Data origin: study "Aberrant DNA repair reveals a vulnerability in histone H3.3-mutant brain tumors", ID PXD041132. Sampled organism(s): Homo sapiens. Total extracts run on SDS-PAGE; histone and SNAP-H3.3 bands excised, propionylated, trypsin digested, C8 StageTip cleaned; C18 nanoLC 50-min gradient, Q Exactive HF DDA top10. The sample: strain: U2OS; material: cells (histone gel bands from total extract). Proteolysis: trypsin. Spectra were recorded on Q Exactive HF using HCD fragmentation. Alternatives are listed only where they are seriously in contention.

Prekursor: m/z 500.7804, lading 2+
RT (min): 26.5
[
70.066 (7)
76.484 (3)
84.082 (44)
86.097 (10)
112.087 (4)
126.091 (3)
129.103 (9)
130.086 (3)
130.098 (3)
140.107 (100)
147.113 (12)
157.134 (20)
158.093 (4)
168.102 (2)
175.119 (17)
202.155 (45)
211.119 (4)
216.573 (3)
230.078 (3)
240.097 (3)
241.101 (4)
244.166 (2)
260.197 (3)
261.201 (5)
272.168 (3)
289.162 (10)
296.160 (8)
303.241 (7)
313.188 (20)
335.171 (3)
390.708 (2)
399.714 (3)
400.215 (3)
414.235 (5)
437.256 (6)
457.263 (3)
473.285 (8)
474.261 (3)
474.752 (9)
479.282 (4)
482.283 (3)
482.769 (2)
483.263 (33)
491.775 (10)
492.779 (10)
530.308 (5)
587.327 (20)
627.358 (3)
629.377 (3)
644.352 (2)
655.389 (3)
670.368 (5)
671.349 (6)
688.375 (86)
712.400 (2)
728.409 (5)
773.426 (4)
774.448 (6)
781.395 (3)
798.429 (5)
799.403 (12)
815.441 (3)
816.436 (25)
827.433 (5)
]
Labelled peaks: y1 +R at 175.119; y2 +N at 289.162; y3 +K(prop) at 473.285; y4 +N at 587.327; y5 +T at 688.375; y6 +Q at 816.436; b2 +K(prop)Q at 313.188; b3 +T at 414.235; b5 +NK(prop) at 712.400; y1-NH3 at 158.093; y5-H2O at 670.368; y5-NH3 at 671.349; y6-H2O at 798.429; y6-NH3 at 799.403; y6-H2O²⁺ at 399.714; b2-NH3 at 296.160; a1 at 157.134; parent-H2O²⁺ at 491.775; Imm-R-NH3 at 112.087
Interpretation: K(prop)QTNK(prop)NR
Probability correct: 0.90
Mass error: +0.1 ppm
Intensity explained: 40%
Species: Homo sapiens
Precursor neutral mass: 999.546 Da
Stretches of unproven order: none